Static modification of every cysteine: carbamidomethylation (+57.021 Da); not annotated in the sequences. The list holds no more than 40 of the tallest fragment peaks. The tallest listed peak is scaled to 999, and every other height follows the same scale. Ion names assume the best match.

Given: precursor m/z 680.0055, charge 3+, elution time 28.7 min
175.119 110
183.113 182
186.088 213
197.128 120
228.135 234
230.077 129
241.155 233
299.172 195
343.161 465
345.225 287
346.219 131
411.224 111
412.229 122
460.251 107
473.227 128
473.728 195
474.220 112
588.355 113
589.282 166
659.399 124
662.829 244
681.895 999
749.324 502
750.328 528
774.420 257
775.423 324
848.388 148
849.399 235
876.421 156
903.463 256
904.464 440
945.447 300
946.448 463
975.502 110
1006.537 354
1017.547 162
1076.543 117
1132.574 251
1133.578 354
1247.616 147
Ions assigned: y1 = 175.119, y3 = 345.225, y4 = 460.251, y6 = 749.324, y7 = 848.388, y8 = 945.447, y8²⁺ = 473.227, b2 = 186.088, b3 = 299.172, b10-NH3 = 975.502, b11-NH3 = 1076.543
ID: NALVAHLDGTTPVCEDIGR, 0.90
Modifications: only the fixed ones
Explained intensity: 23%
Backbone bonds with an ion: 8 of 18
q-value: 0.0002

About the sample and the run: Source organism: Mustela nigripes. Sample conditions: material: semen (pooled by diet group); method: C18 nanoLC 60 min, Orbitrap Exploris 480, data-dependent acquisition. Digest: trypsin.